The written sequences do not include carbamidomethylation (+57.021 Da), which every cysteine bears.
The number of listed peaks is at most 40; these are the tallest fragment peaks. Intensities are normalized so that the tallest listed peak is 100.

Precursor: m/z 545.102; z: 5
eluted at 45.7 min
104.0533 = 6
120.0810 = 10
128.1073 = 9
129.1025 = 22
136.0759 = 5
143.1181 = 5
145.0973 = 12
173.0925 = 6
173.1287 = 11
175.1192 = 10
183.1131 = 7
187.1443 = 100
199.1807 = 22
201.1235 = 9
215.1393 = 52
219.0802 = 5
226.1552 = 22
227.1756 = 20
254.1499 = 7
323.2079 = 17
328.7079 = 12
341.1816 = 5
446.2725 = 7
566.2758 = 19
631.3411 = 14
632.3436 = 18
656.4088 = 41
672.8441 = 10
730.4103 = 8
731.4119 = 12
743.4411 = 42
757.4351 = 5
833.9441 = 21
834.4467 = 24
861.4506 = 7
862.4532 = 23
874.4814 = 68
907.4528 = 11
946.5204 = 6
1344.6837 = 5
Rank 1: VTASSGITIPKPPKPPDKPLMPYMR
Confidence in the match: probable
Competing matches: n/a
Modifications: none
Formula: C124H205N31O33S2
Share of listed intensity explained: 27%
Protein's organism: Homo sapiens
Neutral mass: 2720.474 Da
Order not fixed by the main ion series: V1-T2, A3-I9, P10-K11, P12-K14, P15-K18, P19-M21, P22-M24
Ions assigned:
104.0533 = 6 immonium M
120.0810 = 10 unassigned
128.1073 = 9 unassigned
129.1025 = 22 unassigned
136.0759 = 5 immonium Y
143.1181 = 5 unassigned
145.0973 = 12 unassigned
173.0925 = 6 unassigned
173.1287 = 11 a(2)
175.1192 = 10 y(1)
183.1131 = 7 b(2)-H2O
187.1443 = 100 unassigned
199.1807 = 22 unassigned
201.1235 = 9 b(2)
215.1393 = 52 unassigned
219.0802 = 5 unassigned
226.1552 = 22 unassigned
227.1756 = 20 unassigned
254.1499 = 7 b(3)-H2O
323.2079 = 17 internal-PKP
328.7079 = 12 unassigned
341.1816 = 5 b(4)-H2O
446.2725 = 7 unassigned
566.2758 = 19 y(4)
631.3411 = 14 unassigned
632.3436 = 18 internal-PPKPPD
656.4088 = 41 unassigned
672.8441 = 10 y(11)^2
730.4103 = 8 unassigned
731.4119 = 12 unassigned
743.4411 = 42 unassigned
757.4351 = 5 unassigned
833.9441 = 21 y(14)^2
834.4467 = 24 y(14)^2 isotope
861.4506 = 7 unassigned
862.4532 = 23 unassigned
874.4814 = 68 unassigned
907.4528 = 11 y(7)
946.5204 = 6 y(16)^2
1344.6837 = 5 y(11)

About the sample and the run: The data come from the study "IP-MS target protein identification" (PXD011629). Sample conditions: material: SDS-PAGE gel band of immunoprecipitate; treatment: immunoprecipitation with monoclonal antibody; extract: antibody pull-down, in-gel digest. Protease used: trypsin. Fragmentation by HCD.